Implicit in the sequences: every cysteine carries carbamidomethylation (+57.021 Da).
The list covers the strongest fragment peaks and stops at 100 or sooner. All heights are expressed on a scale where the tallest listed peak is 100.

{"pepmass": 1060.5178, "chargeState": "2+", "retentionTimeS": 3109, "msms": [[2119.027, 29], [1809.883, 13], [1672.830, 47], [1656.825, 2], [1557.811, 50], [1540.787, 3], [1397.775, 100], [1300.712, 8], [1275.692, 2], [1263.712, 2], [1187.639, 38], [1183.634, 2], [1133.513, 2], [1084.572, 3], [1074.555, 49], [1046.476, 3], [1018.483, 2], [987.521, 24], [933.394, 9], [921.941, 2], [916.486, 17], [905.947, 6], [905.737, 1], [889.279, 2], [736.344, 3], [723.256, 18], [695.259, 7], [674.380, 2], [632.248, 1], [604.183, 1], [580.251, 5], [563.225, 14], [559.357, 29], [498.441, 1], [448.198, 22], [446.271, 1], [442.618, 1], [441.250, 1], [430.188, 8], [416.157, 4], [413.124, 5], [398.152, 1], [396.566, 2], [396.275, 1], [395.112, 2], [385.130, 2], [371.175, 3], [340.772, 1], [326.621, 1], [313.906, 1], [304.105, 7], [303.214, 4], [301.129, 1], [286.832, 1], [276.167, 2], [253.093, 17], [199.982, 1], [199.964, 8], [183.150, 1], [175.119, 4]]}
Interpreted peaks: 175.119 y1, 276.167 y2, 446.271 y4, 559.357 y5, 674.380 y6, 916.486 y9, 987.521 y10, 1074.555 y11, 1187.639 y12, 1300.712 y13, 1397.775 y14, 1557.811 y15, 1672.830 y16, 1809.883 y17, 448.198 b3, 563.225 b4, 723.256 b5, 933.394 b7, 1046.476 b8, 1133.513 b9, 1540.787 y15-NH3, 430.188 b3-H2O, 695.259 a5, 1018.483 a8, 253.093 internal HD, 301.129 internal YH, 371.175 internal CPI, 413.124 internal HDC, 416.157 internal YHD
Assignment: FYHDCPILSAGNADLAVTR (very high)
Calculated mass: 2119.0157 Da
Error: +2.5 ppm
Share of listed intensity explained: 84%
Bond coverage: 14 of 18
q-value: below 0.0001
Source protein: Arginine--tRNA ligase (argS, A0AAE6IVN8)
Residues: 546-564
Order taken from the database: F1-Y2, G11-A13, A16-V17

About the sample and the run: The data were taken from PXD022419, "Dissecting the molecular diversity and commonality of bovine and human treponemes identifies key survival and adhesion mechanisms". The sample: organism: Treponema phagedenis; material: cell pellet. The proteins underwent trypsin digestion. Data acquired on Q Exactive.